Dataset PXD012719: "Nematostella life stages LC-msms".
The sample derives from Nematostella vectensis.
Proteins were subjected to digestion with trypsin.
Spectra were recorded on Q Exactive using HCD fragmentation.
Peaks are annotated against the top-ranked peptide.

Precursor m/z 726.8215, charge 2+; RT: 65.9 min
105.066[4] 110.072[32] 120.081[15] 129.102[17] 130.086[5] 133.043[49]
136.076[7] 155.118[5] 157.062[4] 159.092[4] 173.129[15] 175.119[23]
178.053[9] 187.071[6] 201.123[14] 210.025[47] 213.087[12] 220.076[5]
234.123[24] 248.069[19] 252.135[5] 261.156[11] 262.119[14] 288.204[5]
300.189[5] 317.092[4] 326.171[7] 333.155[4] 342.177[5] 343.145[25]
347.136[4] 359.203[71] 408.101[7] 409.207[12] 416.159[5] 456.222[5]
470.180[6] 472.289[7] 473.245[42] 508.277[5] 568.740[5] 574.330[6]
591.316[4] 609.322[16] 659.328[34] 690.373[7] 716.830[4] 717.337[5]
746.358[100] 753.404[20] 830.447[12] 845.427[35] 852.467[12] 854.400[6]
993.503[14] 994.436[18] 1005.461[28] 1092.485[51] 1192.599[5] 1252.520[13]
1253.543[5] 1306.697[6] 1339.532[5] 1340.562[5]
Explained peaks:
746.358,y6
359.203,y3
1092.485,y9
133.043,imm. C(cam)
473.245,y4
845.427,y7
659.328,y5
1005.461,y8
343.145,b3-H2O
175.119,y1
248.069,int. SC[Carbamidomethyl]
173.129,a2
201.123,b2
1252.520,y10
408.101,int. C[Carbamidomethyl]SC[Carbamidomethyl]
342.177,y3-NH3
456.222,y4-NH3
220.076,int. SC[Carbamidomethyl]-CO
159.092,imm. W
333.155,a3
347.136,int. SC[Carbamidomethyl]V
Top hit: LSC[Carbamidomethyl]SC[Carbamidomethyl]VSWNPSR
P(correct): 0.99
Next best: n/a
Modified residues: carbamidomethylation on C3 and carbamidomethylation on C5; Calculated mass: 1451.6286 Da; Matched intensity: 56%; Bonds covered: 9 of 11; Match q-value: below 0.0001; From protein: SEH1L (NEMVEDRAFT_v1g135849, A7SWT9); Protein positions: 163-174; Stretches of unproven order: L1-S2, P10-S11